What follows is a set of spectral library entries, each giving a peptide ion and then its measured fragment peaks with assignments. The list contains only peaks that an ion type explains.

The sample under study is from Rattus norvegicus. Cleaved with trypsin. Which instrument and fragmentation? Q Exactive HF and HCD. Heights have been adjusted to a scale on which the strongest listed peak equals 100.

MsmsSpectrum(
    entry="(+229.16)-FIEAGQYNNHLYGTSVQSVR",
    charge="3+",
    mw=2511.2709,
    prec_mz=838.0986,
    mz_values=[110.07, 136.08, 175.12, 230.17, 251.15, 377.24, 489.28, 490.32, 619.37, 623.83, 675.38, 690.40, 693.84, 702.35, 747.43, 758.89, 776.43, 832.42, 833.45, 840.42, 875.48, 996.51, 1038.55, 1109.60, 1152.59, 1169.59, 1246.66, 1266.63],
    intensity_values=[60, 16, 16, 14, 6, 9, 6, 9, 16, 8, 9, 13, 10, 39, 6, 16, 9, 27, 56, 9, 25, 100, 10, 49, 9, 5, 9, 26],
    ion=["Imm-H", "Imm-Y", "y1", "whole tag", "int(HL)", "b1", "y4", "b2", "b3", "y11^2+", "y6", "b4", "b10-17^2+", "b10^2+", "b5", "b11^2+", "y7", "parent-17^3+", "y8", "b12^2+", "b6", "y9", "b7", "y10", "b8", "b19^2+", "y11", "b9"]
)
Confidence in the match: 99%